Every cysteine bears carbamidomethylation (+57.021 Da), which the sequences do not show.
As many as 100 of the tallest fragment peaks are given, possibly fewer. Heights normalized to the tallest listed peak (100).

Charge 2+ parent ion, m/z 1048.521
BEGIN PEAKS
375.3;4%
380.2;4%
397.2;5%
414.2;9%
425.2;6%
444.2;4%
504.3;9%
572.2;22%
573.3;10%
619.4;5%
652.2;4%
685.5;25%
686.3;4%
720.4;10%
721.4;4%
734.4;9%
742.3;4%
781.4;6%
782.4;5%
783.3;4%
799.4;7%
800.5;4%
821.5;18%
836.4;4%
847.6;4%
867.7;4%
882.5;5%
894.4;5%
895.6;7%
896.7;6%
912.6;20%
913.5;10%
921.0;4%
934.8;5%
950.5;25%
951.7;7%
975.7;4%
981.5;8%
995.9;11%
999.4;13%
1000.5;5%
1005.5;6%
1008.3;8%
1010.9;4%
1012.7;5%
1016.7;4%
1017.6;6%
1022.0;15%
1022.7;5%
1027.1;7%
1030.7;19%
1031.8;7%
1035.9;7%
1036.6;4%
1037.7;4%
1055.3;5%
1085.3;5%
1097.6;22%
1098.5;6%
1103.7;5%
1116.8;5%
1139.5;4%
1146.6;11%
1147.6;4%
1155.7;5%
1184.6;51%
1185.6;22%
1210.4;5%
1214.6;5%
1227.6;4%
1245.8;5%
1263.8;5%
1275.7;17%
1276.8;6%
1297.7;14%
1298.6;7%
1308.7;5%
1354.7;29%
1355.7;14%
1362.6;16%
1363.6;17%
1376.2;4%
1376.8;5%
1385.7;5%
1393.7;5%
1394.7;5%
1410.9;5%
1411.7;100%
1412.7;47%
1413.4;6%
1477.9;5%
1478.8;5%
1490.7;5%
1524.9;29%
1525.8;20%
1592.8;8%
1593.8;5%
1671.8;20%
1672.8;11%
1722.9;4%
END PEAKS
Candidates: no confident match

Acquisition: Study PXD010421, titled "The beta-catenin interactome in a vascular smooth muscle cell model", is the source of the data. Material from Rattus norvegicus was analysed. Experimental condition: strain: A10 (ATCC CRL-1476); material: aortic vascular smooth muscle cells; medium: high glucose DMEM with 10% fetal bovine serum; treatment: anti-beta-catenin antibody pull-down; extract: immunoprecipitate eluate. Cleavage enzyme: trypsin. For these measurements the instrument was LTQ Orbitrap Elite and fragmentation was done by CID. Fragments were measured at unit resolution, so match them within 0.5 m/z.